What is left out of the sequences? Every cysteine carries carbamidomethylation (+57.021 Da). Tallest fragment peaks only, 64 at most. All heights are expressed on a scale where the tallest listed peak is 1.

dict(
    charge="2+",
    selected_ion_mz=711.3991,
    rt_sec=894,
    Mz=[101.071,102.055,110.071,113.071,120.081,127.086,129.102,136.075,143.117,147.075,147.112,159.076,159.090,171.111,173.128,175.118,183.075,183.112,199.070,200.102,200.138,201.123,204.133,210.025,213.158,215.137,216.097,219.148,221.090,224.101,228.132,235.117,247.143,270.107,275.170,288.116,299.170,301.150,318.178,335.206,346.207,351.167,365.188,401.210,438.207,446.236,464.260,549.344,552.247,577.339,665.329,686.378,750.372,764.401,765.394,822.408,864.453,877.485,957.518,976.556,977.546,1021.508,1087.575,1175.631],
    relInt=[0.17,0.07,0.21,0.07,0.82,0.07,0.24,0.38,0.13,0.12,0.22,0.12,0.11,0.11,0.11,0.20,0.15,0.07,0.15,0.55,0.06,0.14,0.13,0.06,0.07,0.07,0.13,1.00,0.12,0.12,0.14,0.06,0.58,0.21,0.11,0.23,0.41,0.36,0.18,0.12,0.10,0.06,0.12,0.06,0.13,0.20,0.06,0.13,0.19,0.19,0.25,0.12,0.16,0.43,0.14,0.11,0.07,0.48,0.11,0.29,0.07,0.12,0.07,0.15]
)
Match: FVAQVIVLNHPGQ 99%
Calculated monoisotopic mass: 1420.7827 Da | Precursor neutral mass: 1420.784 Da | Residues the ladder does not order: F1-V2, P11-G12
Fragment matches: 147.075 [y1 +Q]; 301.150 [y3 +PG]; 438.207 [y4 +H]; 552.247 [y5 +N]; 665.329 [y6 +L]; 764.401 [y7 +V]; 877.485 [y8 +I]; 976.556 [y9 +V]; 1175.631 [y11 +AQ]; 247.143 [b2 +FV]; 318.178 [b3 +A]; 446.236 [b4 +Q]; 1087.575 [y10-NH3]; 219.148 [a2]; 143.117 [int VA-CO]; 171.111 [int VA]; 200.102 [int AQ]; 200.138 [int QV-CO]; 213.158 [int VI]; 228.132 [int QV]; 235.117 [int HP]; 299.170 [int VAQ]; 365.188 [int LNH]; 464.260 [int VLNH]; 101.071 [immonium Q]; 110.071 [immonium H]; 120.081 [immonium F]

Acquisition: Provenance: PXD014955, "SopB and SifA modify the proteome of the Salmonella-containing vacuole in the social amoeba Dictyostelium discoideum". The study covers Dictyostelium discoideum and Salmonella enterica subsp. enterica serovar Typhimurium str. 14028S. Conditions of this sample: fraction: gel slice 5. Enzyme: trypsin. Spectra were recorded on Q Exactive using HCD fragmentation.